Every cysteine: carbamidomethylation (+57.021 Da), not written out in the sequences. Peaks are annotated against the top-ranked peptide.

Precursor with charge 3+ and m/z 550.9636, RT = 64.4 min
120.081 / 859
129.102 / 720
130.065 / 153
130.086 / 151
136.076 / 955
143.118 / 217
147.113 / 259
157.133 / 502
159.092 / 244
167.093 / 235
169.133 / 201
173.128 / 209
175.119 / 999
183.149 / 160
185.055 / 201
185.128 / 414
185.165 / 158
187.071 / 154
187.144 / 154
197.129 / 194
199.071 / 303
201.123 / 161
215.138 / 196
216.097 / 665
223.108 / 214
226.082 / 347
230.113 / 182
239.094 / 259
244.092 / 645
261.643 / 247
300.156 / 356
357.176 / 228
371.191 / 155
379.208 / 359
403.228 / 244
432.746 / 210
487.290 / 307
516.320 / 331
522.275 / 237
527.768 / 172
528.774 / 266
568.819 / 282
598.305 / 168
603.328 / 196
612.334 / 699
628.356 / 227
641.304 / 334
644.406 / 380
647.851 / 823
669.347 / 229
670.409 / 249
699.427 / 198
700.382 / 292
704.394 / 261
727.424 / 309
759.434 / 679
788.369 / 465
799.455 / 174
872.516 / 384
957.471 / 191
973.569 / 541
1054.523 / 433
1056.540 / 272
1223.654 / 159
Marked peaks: 175.119: y1 +R | 403.228: y3 +LD | 644.406: y5 +KL | 759.434: y6 +D | 872.516: y7 +I | 973.569: y8 +T | 487.290: y8²⁺ | 568.819: y9²⁺ +Y | 1223.654: y10 +S | 612.334: y10²⁺ | 647.851: y11²⁺ +A | 704.394: y12²⁺ +L | 244.092: b2 +NE | 357.176: b3 +L | 603.328: y10-H2O²⁺ | 226.082: b2-H2O | 216.097: a2 | 157.133: internal LA-CO | 185.128: internal LA | 187.144: internal TI-CO | 197.129: internal TI-H2O | 215.138: internal TI | 136.076: Imm-Y
Candidate: NELASYTIDKLLDR (confidence 0.99)
Mods: none; Monoisotopic mass: 1649.8625 Da; Precursor mass error: +3.9 ppm; Share of listed intensity explained: 48%; Backbone bonds with an ion: 10 of 13; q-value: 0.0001; Residues the ladder does not order: N1-E2, K10-L11, L12-D13

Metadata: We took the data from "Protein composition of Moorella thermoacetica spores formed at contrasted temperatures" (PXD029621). The biological material was derived from Moorella thermoacetica ATCC 39073. Sample details: strain: ATCC 39073; material: spores; treatment: sporulation at 55 °C; medium: meat liver agar; extract: total spore protein extract. Proteins were digested with trypsin. MS2 spectra: HCD, acquired on Exactive Plus.